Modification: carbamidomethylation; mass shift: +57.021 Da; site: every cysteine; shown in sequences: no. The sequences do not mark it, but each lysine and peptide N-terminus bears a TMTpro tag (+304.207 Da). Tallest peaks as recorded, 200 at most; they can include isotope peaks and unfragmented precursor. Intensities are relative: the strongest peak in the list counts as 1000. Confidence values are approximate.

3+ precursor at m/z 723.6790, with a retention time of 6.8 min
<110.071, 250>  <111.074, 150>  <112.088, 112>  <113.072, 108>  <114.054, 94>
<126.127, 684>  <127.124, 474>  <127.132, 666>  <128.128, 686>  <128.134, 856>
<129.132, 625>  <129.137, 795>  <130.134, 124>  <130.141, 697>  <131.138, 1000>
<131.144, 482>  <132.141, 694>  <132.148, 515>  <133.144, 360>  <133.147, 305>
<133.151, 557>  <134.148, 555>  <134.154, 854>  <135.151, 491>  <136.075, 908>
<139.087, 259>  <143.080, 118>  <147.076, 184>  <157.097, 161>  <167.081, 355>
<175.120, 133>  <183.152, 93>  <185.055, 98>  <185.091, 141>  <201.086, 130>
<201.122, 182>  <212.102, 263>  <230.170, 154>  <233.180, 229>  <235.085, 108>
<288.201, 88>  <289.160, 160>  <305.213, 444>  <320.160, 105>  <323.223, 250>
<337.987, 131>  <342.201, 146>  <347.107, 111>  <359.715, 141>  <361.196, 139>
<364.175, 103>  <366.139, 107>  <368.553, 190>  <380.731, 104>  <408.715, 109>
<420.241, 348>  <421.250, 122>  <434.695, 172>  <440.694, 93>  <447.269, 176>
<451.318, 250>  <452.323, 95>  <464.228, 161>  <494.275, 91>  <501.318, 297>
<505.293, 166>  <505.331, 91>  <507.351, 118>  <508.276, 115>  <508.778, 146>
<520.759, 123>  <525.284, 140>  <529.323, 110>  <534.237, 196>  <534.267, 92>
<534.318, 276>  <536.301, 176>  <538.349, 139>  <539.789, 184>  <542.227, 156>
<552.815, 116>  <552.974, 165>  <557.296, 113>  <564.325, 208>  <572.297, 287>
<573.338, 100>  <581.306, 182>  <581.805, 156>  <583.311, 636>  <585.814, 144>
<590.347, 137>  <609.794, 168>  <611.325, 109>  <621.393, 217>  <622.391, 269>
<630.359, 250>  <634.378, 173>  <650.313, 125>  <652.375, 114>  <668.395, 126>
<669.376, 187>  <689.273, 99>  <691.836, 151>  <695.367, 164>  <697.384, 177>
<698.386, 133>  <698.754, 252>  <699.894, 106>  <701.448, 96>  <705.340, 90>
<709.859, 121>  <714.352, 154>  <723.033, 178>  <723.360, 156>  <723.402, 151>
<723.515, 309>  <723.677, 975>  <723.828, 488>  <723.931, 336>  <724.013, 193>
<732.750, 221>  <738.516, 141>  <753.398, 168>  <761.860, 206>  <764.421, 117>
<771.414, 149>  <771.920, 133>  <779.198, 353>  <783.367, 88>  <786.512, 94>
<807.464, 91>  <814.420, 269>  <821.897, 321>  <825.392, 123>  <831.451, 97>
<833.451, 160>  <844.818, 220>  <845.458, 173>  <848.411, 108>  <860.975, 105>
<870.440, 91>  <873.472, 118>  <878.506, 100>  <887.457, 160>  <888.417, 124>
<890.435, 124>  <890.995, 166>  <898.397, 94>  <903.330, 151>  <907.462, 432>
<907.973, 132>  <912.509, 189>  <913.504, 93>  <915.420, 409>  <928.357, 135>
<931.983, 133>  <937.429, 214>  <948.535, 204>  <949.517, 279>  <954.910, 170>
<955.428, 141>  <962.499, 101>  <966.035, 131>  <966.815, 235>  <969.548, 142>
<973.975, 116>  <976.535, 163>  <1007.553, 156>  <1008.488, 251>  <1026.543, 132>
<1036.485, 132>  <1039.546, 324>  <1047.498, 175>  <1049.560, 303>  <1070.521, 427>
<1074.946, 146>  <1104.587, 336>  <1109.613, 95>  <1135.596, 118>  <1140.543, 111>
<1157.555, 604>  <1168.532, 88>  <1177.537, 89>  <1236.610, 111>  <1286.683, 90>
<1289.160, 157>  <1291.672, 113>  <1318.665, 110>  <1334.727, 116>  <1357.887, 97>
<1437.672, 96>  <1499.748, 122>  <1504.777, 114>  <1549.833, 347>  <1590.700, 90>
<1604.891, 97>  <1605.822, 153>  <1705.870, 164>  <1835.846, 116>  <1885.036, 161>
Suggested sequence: N(deam)YMSNPSYNYEIVNR [0.99]
Molecular formula: C89[13C]7H142N22[15N]2O31S; Monoisotopic mass: 2168.0169 Da; Intensity explained: 42%; Backbone bonds with an ion: 11 of 14; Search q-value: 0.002; Source protein: Cytoplasmic dynein 1 heavy chain 1 (DYNC1H1, Q14204); Taxon: Homo sapiens; Order not shown by the fragments: S4-N5, N9-Y10, I12-V13
What each peak is:
* 112.088 = Imm-R-NH3
* 126.127 = tag reporter
* 127.124 = tag reporter
* 127.132 = tag reporter
* 128.128 = tag reporter
* 128.134 = tag reporter
* 129.132 = tag reporter
* 129.137 = tag reporter
* 130.134 = tag reporter
* 130.141 = tag reporter
* 131.138 = tag reporter
* 131.144 = tag reporter
* 132.141 = tag reporter
* 132.148 = tag reporter
* 133.144 = tag reporter
* 133.147 = tag reporter
* 133.151 = tag reporter
* 134.148 = tag reporter
* 134.154 = tag reporter
* 135.151 = tag reporter
* 136.075 = Imm-Y
* 175.120 = y1
* 289.160 = y2
* 305.213 = intact tag
* 342.201 = internal-EIV
* 420.241 = b1
* 501.318 = y4
* 583.311 = b2
* 630.359 = y5
* 714.352 = b3
* 723.677 = parent+++
* 724.013 = parent+++ isotope
* 783.367 = b4-H2O
* 890.435 = y7-NH3
* 898.397 = b5-NH3
* 907.462 = y7
* 915.420 = b5
* 1070.521 = y8
* 1140.543 = y9-NH3
* 1157.555 = y9
* 1236.610 = y10-H2O
* 1437.672 = y12-H2O

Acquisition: Organism of origin: Homo sapiens. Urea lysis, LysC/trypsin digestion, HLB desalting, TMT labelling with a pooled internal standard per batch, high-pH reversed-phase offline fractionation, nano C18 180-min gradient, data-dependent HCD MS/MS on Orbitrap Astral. Recorded for this sample: run type: fraction series; material: spinal cord tissue; extract: high-pH reversed-phase peptide fraction; fraction: 60. Proteins were cut into peptides with trypsin. These are HCD spectra acquired on Orbitrap Astral.